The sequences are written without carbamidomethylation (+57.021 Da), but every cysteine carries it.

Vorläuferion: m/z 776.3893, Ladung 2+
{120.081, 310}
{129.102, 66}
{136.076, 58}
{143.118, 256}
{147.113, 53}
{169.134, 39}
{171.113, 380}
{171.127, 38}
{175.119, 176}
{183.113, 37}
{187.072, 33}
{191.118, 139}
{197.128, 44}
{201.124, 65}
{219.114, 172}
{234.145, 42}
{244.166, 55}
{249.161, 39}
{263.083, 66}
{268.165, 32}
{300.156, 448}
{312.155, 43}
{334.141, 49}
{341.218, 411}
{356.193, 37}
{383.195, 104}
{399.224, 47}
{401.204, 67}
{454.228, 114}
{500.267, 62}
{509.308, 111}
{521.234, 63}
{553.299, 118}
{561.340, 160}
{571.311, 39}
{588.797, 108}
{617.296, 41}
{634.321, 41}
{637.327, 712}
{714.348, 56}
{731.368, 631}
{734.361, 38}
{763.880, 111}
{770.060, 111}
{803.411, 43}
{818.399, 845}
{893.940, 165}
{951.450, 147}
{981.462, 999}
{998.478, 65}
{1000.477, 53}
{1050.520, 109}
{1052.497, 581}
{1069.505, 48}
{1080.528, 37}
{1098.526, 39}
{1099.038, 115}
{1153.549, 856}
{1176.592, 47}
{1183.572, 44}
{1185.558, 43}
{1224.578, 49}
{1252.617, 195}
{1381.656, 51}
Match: GLEVTAYSPLGSSDR
Est. probability: 0.99
Mods: none
Formula: C66H106N18O25
Precursor error: +4.1 ppm
Cleavages seen: 10 of 14
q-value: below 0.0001
Protein: Aldo-keto reductase family 1 member A1 (Akr1a1, Q9JII6)
Location: 204-218
Measured neutral mass: 1550.764 Da
Residues whose order the peaks leave open: G1-L2, G11-D14
Annotation:
Imm-Y: 136.076
a2: 143.118
b2: 171.113
y1: 175.119
VT-H2O internal: 183.113
VT internal: 201.124
PLG internal: 268.165
b3: 300.156
b4: 399.224
EVTA internal: 401.204
b5: 500.267
y5: 521.234
b6-H2O: 553.299
b6: 571.311
y6-NH3: 617.296
y6: 634.321
y7-NH3: 714.348
y7: 731.368
b7: 734.361
y8: 818.399
y9: 981.462
y10: 1052.497
y11: 1153.549
y12: 1252.617
y13: 1381.656

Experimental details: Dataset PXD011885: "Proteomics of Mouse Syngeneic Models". Sample organism: Mus musculus. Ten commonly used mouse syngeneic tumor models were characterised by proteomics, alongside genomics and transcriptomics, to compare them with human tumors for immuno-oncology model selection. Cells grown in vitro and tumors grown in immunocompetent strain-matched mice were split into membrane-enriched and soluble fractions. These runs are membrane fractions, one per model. Sample conditions: strain: MC38; tumor type: colorectal cancer; extract: membrane-enriched fraction. The proteins had been digested by trypsin. Data were collected with HCD fragmentation on Q Exactive.